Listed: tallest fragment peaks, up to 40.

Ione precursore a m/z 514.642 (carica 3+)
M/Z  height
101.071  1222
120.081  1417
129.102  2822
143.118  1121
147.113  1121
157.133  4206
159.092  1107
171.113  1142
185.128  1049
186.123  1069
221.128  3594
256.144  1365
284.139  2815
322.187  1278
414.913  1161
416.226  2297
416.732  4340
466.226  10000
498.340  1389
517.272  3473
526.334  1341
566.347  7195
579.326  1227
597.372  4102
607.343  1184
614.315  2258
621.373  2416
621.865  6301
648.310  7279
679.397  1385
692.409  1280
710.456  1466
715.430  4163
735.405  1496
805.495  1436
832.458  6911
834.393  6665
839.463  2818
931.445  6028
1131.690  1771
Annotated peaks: 101.07 = immonium Q, 120.08 = immonium F, 129.10 = y1-H2O, 147.11 = y1, 157.13 = a2, 185.13 = b2, 416.73 = y7^2, 597.37 = b6, 607.34 = y5, 679.40 = y12^2, 710.46 = b7, 735.41 = y6, 832.46 = y7
Top hit: AIGKINIPQEAFIK - 90%
Calculated monoisotopic mass: 1540.8977 Da
From protein: Elongation factor 4 (lepA, B2UQX7)
Position in protein: 580-593
Stretches of unproven order: A1-I2, G3-N6, E10-I13

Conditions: Organism(s): Akkermansia muciniphila ATCC BAA-835. Recorded for this sample: strain: MucT (ATCC BAA-835); material: cells; medium: basal medium; treatment: vehicle control; time: 12 h. Proteins were subjected to digestion with trypsin. Recorded with HCD fragmentation (instrument: Orbitrap Exploris 480).